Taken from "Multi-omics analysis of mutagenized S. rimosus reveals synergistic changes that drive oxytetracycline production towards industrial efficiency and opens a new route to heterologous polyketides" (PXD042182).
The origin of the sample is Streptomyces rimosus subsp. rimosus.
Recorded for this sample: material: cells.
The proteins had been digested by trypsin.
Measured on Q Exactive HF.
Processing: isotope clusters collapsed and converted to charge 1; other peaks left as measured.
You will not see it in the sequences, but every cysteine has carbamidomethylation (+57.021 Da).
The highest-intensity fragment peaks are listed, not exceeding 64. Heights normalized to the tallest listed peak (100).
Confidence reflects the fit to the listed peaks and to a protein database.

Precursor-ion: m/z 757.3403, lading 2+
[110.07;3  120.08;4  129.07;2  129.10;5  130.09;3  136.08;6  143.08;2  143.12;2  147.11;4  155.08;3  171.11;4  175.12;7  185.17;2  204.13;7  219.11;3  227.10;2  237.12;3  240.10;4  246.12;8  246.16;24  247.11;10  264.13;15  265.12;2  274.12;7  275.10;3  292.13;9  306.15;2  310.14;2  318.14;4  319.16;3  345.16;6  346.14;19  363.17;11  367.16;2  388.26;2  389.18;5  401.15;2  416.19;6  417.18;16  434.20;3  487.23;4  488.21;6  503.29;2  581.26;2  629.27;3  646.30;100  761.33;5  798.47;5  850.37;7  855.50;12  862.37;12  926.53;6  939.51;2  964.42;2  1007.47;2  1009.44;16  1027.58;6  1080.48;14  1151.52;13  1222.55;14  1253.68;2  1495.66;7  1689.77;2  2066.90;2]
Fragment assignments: imm(F) (120.08); imm(Y) (136.08); internal-AA (143.08); internal-PG (155.08); y1 (175.12); internal-AF (219.11); y2 (246.16); a2 (264.13); b2-H2O (274.12); b2-NH3 (275.10); b2 (292.13); internal-YAA (306.15); b3-H2O (345.16); b3-NH3 (346.14); b3 (363.17); internal-DPGM (401.15); b4-H2O (416.19); b4-NH3 (417.18); b4 (434.20); b5-H2O (487.23); b5-NH3 (488.21); y6-NH3 (629.27); y6 (646.30); y7 (761.33); b8-H2O (850.37); y8 (862.37); y9 (1009.44); y10 (1080.48); y11 (1151.52); y12 (1222.55)
Match: QYAAAFTDPGMDAR
Reliability: 99%
Modifications: none; Calculated mass: 1512.6667 Da; Share of listed intensity explained: 73%; Bonds covered: 9 of 13; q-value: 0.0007; From protein: carbonic anhydrase (mtcA1, A0ABY3Z9C0); Species: Streptomyces rimosus